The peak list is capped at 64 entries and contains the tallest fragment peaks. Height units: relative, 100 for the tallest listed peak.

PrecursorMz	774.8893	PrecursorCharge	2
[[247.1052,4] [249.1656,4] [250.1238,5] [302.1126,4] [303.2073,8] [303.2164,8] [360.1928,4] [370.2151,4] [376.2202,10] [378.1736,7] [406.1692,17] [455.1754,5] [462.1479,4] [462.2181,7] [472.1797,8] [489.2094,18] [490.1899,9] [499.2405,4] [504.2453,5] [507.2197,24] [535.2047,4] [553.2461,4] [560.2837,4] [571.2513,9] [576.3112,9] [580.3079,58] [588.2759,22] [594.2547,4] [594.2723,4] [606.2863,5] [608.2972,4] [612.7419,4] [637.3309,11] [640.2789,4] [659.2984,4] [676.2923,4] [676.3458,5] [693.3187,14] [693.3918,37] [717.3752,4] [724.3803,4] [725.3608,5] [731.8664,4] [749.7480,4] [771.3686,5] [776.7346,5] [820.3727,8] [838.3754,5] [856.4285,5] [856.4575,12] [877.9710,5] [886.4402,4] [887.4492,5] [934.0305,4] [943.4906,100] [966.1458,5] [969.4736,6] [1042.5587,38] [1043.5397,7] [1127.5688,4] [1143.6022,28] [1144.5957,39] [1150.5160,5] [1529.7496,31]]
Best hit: SGNFTVSYIGFQTK, 99%
Elemental formula: C71H105N17O22 | Share of listed intensity explained: 65% | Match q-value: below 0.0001 | From protein: CarboxypepD_reg-like domain-containing protein (SAMN05444388_11198, A0A1M5TEN5) | Observed mass: 1547.764 Da
Assigned peaks: y3 = 376.2202, a4 = 378.1736, b4 = 406.1692, b5-H2O = 489.2094, b5-NH3 = 490.1899, b5 = 507.2197, y5 = 580.3079, b6-H2O = 588.2759, b6 = 606.2863, y11-NH3(2+) = 637.3309, b7-NH3 = 676.2923, b7 = 693.3187, y6 = 693.3918, b8-H2O = 838.3754, y7 = 856.4575, y8 = 943.4906, b9 = 969.4736, y9 = 1042.5587, y10 = 1143.6022, y10 M+1 = 1144.5957

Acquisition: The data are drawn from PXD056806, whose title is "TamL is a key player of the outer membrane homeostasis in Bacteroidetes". Sample source (organism): Flavobacterium johnsoniae. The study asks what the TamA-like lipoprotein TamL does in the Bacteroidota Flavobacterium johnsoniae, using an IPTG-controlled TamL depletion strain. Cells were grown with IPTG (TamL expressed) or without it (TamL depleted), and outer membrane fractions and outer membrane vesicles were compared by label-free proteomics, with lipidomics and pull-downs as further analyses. The sample: medium: CYE medium. Protease for the digest: trypsin. Source instrument: timsTOF Pro.